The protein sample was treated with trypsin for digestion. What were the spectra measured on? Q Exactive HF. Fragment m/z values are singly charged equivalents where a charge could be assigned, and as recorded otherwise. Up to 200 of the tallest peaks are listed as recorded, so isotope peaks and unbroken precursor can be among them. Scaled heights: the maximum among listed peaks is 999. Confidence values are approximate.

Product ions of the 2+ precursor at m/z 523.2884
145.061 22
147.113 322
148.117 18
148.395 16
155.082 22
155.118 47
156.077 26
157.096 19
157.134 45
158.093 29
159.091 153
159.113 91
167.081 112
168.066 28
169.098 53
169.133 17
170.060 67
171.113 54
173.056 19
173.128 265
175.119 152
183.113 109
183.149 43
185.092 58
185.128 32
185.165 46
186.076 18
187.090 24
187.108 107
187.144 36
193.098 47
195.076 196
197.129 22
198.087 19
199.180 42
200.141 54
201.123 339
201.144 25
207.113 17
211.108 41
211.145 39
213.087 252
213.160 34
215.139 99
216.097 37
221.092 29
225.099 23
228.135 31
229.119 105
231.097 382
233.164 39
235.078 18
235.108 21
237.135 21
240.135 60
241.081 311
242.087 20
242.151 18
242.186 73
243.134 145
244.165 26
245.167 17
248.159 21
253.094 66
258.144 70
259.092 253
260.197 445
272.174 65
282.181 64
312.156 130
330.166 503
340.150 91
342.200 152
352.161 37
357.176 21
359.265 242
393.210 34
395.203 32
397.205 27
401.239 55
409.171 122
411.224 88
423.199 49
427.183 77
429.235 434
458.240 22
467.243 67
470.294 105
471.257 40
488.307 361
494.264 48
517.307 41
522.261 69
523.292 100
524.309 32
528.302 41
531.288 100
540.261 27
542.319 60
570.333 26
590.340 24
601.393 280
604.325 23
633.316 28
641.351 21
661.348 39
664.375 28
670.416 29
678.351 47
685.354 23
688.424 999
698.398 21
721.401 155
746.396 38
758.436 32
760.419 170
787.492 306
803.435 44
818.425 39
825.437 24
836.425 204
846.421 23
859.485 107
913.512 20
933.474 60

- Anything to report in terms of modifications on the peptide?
  No modifications to list.

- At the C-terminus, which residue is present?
  Lysine, i.e. K.

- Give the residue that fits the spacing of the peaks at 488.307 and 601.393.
  The observed gap, 113.086, agrees with the residue mass of leucine or isoleucine (L/I), 113.084.

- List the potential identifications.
  1) EEVSIEVLK - 90%

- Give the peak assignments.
  147.113 = y1, 148.117 = y1 M+1, 159.113 = int VS-28, 169.098 = int VS-18, 173.128 = int SI-28, 183.113 = int SI-18, 185.165 = int VL-28, 187.108 = int VS, 201.123 = int SI, 211.108 = int EV-18, 213.160 = int VL, 215.139 = int IE-28, 229.119 = int EV, 231.097 = a2, 241.081 = b2-18, 242.087 = b2-18 M+1, 242.186 = y2-18, 243.134 = int IE, 259.092 = b2, 260.197 = y2, 330.166 = a3, 340.150 = b3-18, 342.200 = int IEV, 359.265 = y3, 427.183 = b4-18, 429.235 = int EVSI, 470.294 = y4-18, 488.307 = y4, 523.292 = prec^2, 540.261 = b5-18, 601.393 = y5, 670.416 = y6-18, 688.424 = y6, 787.492 = y7